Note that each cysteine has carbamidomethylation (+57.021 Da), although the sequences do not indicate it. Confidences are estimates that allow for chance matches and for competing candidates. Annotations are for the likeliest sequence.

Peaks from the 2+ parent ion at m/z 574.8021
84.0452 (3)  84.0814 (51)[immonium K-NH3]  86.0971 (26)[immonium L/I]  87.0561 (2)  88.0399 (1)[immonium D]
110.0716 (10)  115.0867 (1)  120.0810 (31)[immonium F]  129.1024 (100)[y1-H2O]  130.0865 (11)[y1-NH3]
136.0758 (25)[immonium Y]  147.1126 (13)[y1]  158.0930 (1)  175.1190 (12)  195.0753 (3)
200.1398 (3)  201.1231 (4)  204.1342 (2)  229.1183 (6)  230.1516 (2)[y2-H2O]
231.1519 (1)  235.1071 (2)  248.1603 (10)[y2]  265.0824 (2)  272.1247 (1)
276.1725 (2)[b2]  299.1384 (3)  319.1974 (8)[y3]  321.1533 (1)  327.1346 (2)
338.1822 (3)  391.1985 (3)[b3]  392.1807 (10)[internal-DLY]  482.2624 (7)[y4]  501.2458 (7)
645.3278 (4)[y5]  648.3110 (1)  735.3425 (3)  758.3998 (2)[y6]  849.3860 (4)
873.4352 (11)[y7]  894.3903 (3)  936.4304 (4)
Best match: FKDLYYATK (very strong, 99%)
Modifications: none
Monoisotopic mass: 1147.5914 Da
Neutral mass: 1147.590 Da
Residues the ladder does not order: F1-K2
Probable co-eluting peptide: NPSNSFYYR (2+, m/z 574.26): y1 175.1190, y2 338.1822, y3 501.2458, y4 648.3110, y5 735.3425, y6 849.3860

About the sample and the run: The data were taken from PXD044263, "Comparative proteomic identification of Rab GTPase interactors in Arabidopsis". The biological material was derived from Arabidopsis thaliana. Sample conditions: strain: Col-0; material: roots; treatment: naphthyl acetic acid; dose: 5 µM; time: 3 days after treatment (17 days growth); medium: 0.3x Murashige and Skoog, 1% sucrose, liquid; extract: anti-GFP co-immunoprecipitation of crosslinked microsomes. Peptides were generated by digestion with trypsin. Run on Q Exactive.